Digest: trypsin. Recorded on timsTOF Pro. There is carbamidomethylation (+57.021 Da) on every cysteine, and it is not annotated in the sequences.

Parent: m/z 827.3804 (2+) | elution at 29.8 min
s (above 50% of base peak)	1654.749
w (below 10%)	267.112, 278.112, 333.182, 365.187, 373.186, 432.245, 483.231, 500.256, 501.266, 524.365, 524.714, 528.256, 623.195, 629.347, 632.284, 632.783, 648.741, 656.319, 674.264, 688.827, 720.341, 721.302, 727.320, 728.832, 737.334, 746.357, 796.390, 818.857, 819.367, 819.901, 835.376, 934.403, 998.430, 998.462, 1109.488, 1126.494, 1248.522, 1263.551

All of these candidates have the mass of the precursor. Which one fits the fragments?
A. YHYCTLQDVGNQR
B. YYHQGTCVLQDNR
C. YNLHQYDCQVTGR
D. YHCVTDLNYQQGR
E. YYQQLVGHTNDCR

YNLHQYDCQVTGR, option C. Number of matched b and y ions: 0 for A, 0 for B, 13 for C, 0 for D and 0 for E.

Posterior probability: 0.99
Peak annotations: [(333.182, "y3"), (720.341, "y6"), (835.376, "y7"), (998.430, "y8"), (1126.494, "y9"), (1263.551, "y10"), (632.284, "y10 2+"), (688.827, "y11 2+"), (278.112, "b2"), (528.256, "b4"), (656.319, "b5"), (819.367, "b6"), (934.403, "b7"), (1109.488, "y9-NH3"), (737.334, "y12-NH3 2+"), (373.186, "b3-H2O"), (818.857, "precursor-NH3 2+"), (632.783, "y10 2+ iso1")]